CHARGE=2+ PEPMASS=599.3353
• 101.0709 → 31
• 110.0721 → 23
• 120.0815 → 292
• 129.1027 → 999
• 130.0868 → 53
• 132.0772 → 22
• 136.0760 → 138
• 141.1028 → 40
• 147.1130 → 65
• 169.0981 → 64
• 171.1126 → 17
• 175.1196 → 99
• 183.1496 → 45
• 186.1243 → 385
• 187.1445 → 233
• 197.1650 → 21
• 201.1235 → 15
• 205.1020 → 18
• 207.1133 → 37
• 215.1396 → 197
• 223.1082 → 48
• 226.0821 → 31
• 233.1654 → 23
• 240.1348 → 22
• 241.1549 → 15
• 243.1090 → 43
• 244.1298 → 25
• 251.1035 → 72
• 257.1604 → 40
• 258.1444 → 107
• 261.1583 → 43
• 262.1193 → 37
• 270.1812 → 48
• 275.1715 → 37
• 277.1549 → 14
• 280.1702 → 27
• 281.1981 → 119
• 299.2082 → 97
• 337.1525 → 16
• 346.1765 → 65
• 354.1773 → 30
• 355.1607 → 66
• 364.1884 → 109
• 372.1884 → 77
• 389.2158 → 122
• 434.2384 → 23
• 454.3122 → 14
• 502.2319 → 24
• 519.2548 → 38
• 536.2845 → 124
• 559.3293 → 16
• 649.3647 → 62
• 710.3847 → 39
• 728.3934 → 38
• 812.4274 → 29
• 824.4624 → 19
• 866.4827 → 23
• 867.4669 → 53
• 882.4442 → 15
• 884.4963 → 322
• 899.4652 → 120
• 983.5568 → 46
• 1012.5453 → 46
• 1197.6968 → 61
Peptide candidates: {"GKISYLFNQK": "99%"}
Formula: C56H88N14O15 | Monoisotopic mass: 1196.6554 Da | Precursor mass error: +0.6 ppm | Share of listed intensity explained: 62% | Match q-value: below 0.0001 | Neutral mass: 1196.656 Da
Ions assigned: 101.07 (imm Q); 120.08 (imm F); 129.10 (y1-H2O+); 130.09 (y1-NH3+); 136.08 (imm Y); 147.11 (y1+); 169.10 (b2-NH3+); 186.12 (b2+); 257.16 (y2-H2O+); 258.14 (y2-NH3+); 275.17 (y2+); 281.20 (b3-H2O+); 299.21 (b3+); 346.18 (int. ISY-H2O); 364.19 (int. ISY); 372.19 (y3-NH3+); 389.22 (y3+); 519.25 (y4-NH3+); 536.28 (y4+); 649.36 (y5+); 812.43 (y6+); 882.44 (y7-NH3+); 899.47 (y7+); 1012.55 (y8+)

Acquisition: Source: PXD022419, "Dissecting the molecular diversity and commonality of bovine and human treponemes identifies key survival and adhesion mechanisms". Recorded for this sample: material: cell pellet. Peptides were generated by digestion with trypsin. The instrument in this experiment was Q Exactive.